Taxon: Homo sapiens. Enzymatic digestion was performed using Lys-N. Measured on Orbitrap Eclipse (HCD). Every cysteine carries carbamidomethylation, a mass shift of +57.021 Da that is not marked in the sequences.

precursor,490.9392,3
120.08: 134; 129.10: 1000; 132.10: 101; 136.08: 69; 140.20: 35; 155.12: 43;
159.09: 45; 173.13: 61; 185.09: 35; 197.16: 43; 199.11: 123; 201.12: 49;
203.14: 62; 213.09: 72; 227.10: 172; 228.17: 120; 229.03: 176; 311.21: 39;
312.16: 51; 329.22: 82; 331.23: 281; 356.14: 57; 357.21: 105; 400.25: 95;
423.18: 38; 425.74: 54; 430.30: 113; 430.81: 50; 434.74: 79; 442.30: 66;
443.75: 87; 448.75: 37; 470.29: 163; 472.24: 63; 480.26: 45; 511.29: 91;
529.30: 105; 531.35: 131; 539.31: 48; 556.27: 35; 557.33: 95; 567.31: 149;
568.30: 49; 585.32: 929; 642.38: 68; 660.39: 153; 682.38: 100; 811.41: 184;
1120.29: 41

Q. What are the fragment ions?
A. y1 (132.10), y2 (203.14), y3 (331.23), y4 (430.30), y5 (531.35), y6 (660.39), y8 2+ (443.75), b3 (357.21), b4 (470.29), b5 (585.32), b6 (682.38), b7 (811.41), y6-H2O (642.38), y8-H2O 2+ (434.74), b5-H2O (567.31), b5-NH3 (568.30), a3 (329.22), a5 (557.33), int TV-CO (173.13), int DP-CO (185.09), int PE-CO (199.11), int TV (201.12), int DP (213.09), int PE (227.10), int VK (228.17), int PEE (356.14), int TVKA (400.25)

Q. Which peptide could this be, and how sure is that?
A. KIDIDPEETVKAL 0.99

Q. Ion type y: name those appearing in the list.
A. y1, y2, y3, y4, y5, y6 and y8.

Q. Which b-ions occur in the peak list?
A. b3, b4, b5, b6 and b7.

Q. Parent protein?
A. UV excision repair protein RAD23 homolog B (RAD23B, P54727), residues 14 to 26.

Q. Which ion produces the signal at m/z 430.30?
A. The ion y4 gives the peak at m/z 430.30; it corresponds to the last 4 residues (VKAL), charge 1+.